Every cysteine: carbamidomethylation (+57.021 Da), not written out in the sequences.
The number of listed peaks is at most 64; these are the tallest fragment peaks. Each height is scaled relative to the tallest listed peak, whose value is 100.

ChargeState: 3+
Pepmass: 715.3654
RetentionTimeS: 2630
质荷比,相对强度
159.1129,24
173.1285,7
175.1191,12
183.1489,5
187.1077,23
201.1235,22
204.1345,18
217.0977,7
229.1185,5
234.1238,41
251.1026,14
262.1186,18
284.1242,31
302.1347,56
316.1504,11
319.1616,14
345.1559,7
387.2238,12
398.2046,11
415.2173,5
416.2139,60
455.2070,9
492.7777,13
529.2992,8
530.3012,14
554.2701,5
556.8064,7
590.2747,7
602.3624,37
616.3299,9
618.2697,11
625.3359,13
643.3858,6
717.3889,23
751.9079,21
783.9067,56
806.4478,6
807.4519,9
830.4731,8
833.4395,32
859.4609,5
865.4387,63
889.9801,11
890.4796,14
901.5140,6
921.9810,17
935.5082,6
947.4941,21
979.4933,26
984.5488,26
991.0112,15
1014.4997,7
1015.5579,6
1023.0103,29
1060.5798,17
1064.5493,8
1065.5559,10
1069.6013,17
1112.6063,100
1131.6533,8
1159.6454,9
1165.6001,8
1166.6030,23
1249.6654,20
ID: VSDLYGM(ox)IHPNALN(deam)NLTVR
Match confidence: secure
PTMs: oxidation on M7 and deamidation on N14; Elemental formula: C93H150N26O30S; Calculated monoisotopic mass: 2143.0732 Da; Precursor error: +0.6 ppm; Cleavages seen: 13 of 18; Protein match: Rehydrin (slr1198, P73348); Protein positions: 104-122
Explained peaks:
| m/z | ion |
|---|---|
| 1112.6063 | y10 |
| 865.4387 | y15^2 |
| 302.1347 | b3 |
| 783.9067 | y14^2 |
| 602.3624 | y5 |
| 833.4395 | y15-CH4SO^2 |
| 284.1242 | b3-H2O |
| 1023.0103 | y18^2 |
| 979.4933 | y17^2 |
| 159.1129 | a2 |
| 717.3889 | y6 |
| 187.1077 | b2 |
| 201.1235 | int. TV |
| 751.9079 | y14-CH4SO^2 |
| 947.4941 | y17-CH4SO^2 |
| 1249.6654 | y11 |
| 921.9810 | y16^2 |
| 991.0112 | y18-CH4SO^2 |
| 890.4796 | y16-CH4SO^2 iso1 |
| 625.3359 | y11^2 |
| 387.2238 | a4 |
| 175.1191 | y1 |
| 316.1504 | int. SDL |
| 889.9801 | y16-CH4SO^2 |
| 455.2070 | int. GM(ox)IH |
| 616.3299 | y11-H2O^2 |
| 830.4731 | y7 |
| 556.8064 | y10^2 |
| 173.1285 | int. TV-CO |
| 1014.4997 | y18-NH3^2 |
| 1015.5579 | y9 |
| 901.5140 | y8 |
| 229.1185 | int. DL |
| 415.2173 | b4 |

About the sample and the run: The material is from Synechocystis sp. PCC 6803 substr. GT-I. Sample conditions: strain: PCC 6803 substrain GT-I; material: cells; medium: BG-11; setting: turbidostat photobioreactor, artificial day-night light regime, 7% CO2. Proteins were digested with trypsin. Instrument: Q Exactive HF, HCD.